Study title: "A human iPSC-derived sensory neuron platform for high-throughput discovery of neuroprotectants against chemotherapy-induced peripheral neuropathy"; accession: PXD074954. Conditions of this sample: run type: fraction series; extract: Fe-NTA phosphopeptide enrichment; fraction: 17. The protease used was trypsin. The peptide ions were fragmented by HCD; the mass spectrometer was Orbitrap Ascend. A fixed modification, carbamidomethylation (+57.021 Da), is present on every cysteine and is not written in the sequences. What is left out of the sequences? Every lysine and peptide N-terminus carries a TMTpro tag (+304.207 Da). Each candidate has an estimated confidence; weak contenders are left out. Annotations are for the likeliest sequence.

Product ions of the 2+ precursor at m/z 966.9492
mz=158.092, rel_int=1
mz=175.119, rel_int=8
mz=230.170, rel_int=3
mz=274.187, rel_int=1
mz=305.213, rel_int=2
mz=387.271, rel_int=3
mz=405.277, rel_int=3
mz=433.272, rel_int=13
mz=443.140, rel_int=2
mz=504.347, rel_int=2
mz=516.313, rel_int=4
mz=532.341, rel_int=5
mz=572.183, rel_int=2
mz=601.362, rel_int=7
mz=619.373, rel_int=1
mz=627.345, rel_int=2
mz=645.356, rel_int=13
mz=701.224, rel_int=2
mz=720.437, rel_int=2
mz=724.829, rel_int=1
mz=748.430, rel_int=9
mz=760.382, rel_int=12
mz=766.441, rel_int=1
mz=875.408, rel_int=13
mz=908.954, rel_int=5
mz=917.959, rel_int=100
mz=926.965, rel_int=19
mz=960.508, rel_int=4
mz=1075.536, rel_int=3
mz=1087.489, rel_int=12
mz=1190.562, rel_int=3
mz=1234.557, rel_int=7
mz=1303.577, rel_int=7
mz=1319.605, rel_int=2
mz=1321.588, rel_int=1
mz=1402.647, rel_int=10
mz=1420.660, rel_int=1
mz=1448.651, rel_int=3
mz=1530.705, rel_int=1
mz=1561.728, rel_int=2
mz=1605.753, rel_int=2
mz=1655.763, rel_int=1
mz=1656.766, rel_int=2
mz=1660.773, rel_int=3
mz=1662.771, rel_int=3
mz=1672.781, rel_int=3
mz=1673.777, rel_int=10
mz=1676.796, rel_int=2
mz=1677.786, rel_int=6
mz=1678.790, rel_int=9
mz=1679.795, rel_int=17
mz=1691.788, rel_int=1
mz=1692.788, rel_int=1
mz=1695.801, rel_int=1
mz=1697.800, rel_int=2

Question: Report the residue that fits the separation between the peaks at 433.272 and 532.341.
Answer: Gap of 99.069 observed, consistent with residue mass 99.068 for valine (V).

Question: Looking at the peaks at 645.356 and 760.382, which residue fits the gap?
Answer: The gap equals 115.026 and corresponds to aspartate (D), which has a residue mass of 115.027.

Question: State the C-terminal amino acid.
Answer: R, arginine.

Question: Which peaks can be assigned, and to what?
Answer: 175.119 y1; 274.187 y2; 387.271 y3; 516.313 y4; 645.356 y5; 760.382 y6; 875.408 y7; 1087.489 y9; 1234.557 y10; 433.272 b1; 532.341 b2; 158.092 y1-NH3; 627.345 y5-H2O; 1303.577 y11-H3PO4; 1402.647 y12-H3PO4; 601.362 b3-H3PO4; 748.430 b4-H3PO4; 960.508 b6-H3PO4; 1075.536 b7-H3PO4; 1190.562 b8-H3PO4; 1319.605 b9-H3PO4; 1448.651 b10-H3PO4; 1561.728 b11-H3PO4; 405.277 a1; 504.347 a2; 917.959 precursor-H3PO4^2; 443.140 int(PDDD); 572.183 int(PDDDE); 701.224 int(PDDDEE); 305.213 whole tag

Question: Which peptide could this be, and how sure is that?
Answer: QVS[+79.9663]FPDDDEEIVR, near certain